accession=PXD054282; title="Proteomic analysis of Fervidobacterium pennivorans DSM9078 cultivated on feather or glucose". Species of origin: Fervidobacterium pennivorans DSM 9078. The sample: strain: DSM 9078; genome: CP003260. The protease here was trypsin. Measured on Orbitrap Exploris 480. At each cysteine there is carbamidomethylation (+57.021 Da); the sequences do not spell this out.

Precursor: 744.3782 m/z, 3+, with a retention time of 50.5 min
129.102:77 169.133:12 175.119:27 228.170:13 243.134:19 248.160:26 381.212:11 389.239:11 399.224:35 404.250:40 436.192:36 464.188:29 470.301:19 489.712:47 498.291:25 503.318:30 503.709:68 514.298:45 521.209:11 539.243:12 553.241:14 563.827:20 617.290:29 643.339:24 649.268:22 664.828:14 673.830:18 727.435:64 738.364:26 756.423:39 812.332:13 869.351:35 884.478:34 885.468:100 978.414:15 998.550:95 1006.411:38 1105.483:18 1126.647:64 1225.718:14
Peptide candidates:
* (-17.03)-QTGGHGQYGHVKIEIEPLER, 99%
Mods: cyclisation to pyroglutamate on the N-terminus
Theoretical neutral mass: 2230.1131 Da
Precursor mass error: -0.1 ppm
Share of listed intensity explained: 66%
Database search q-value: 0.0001
From protein: Elongation factor G (Ferpe_0029, H9U9J8)
Position in protein: 483-502
Observed mass: 2230.113 Da
Residues whose order the peaks leave open: Q1-H5, P17-E19
Explained peaks:
175.119 → y1
514.298 → y4
643.339 → y5
756.423 → y6
885.468 → y7
998.550 → y8
1126.647 → y9
563.827 → y9++
1225.718 → y10
884.478 → y15++
464.188 → b5
521.209 → b6
649.268 → b7
812.332 → b8
869.351 → b9
1006.411 → b10
503.709 → b10++
1105.483 → b11
553.241 → b11++
617.290 → b12++
673.830 → b13++
664.828 → b13-H2O++
436.192 → a5
978.414 → a10
228.170 → internal VK
243.134 → internal IE